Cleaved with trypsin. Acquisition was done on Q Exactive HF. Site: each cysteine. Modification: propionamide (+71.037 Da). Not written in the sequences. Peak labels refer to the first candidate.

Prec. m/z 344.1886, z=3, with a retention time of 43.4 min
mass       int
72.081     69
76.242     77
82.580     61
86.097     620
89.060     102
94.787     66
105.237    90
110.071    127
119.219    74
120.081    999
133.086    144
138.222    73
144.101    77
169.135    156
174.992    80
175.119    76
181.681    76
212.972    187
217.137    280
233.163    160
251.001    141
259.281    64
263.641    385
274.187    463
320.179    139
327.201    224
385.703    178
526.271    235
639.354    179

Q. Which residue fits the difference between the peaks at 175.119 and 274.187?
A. Spacing 99.068 -> valine (V), residue mass 99.068.

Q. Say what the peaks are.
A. y1+ = 175.119; y2+ = 274.187; y4+ = 526.271; y4++ = 263.641; y5+ = 639.354; y5++ = 320.179; y6++ = 385.703; a2+ = 233.163; imm. V = 72.081; imm. L/I = 86.097; imm. H = 110.071; imm. F = 120.081

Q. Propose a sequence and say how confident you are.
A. {"FIMLHDVR": "near certain"}

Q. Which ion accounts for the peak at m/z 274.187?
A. Peak at m/z 274.187, assigned y2+: the last 2 residues (VR), charge 1+.